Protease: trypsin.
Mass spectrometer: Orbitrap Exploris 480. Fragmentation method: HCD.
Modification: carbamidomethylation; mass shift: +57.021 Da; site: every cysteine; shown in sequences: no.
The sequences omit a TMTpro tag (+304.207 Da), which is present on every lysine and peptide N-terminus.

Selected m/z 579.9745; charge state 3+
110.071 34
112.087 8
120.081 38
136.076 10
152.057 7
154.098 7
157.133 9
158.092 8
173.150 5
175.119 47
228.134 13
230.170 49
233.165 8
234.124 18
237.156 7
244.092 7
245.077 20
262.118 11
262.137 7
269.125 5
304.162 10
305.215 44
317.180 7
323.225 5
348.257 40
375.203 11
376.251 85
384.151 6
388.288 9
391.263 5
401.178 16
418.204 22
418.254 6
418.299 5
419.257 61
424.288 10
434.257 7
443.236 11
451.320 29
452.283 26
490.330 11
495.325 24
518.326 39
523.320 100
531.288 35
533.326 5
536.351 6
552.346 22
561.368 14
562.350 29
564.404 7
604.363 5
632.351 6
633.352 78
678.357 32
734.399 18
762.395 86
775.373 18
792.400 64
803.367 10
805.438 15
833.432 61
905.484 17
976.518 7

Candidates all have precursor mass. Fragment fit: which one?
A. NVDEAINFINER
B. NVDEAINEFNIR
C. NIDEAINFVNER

Answer: A, NVDEAINFINER.

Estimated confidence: confident, 99%
Identified fragments:
112.087  Imm-R-NH3
120.081  Imm-F
158.092  y1-NH3
175.119  y1
228.134  int IN
234.124  int NF-CO
244.092  int NE
245.077  int DE
262.118  int NF
304.162  y2
305.215  cleaved tag
375.203  int INF
391.263  a1
401.178  y3-NH3
418.204  y3
419.257  b1
490.330  a2
518.326  b2
531.288  y4
633.352  b3
678.357  y5
734.399  a4
762.395  b4
775.373  y6-NH3
792.400  y6
805.438  a5
833.432  b5
905.484  y7
976.518  y8